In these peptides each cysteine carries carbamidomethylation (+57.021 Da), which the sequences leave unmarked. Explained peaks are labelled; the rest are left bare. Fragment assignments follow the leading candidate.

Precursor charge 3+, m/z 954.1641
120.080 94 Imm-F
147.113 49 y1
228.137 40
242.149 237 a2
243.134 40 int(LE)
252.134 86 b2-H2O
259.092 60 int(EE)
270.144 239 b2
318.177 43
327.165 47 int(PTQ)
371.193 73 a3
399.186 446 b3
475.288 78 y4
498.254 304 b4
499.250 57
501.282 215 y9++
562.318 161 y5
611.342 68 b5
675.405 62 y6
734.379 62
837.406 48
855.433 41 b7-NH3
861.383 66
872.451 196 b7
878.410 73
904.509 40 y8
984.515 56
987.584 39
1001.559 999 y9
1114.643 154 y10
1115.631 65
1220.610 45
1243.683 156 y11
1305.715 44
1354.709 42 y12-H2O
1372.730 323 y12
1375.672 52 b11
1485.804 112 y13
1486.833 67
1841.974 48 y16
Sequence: [Acetyl]-NLEVLNFFNNQIEELPTQISSLQK
Estimated confidence: 0.99
Modifications: acetylation on the N-terminus | Formula: C128H202N32O42 | Calculated mass: 2859.4654 Da | Precursor error: +1.8 ppm | Share of listed intensity explained: 86% | From protein: Ras suppressor protein 1 (RSU1, Q15404) | Species: Homo sapiens

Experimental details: Sample source (organism): Homo sapiens. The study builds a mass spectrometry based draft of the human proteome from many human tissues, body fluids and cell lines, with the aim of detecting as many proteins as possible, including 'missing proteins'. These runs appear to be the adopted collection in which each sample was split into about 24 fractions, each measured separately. Digested with trypsin. The peptide ions were fragmented by HCD.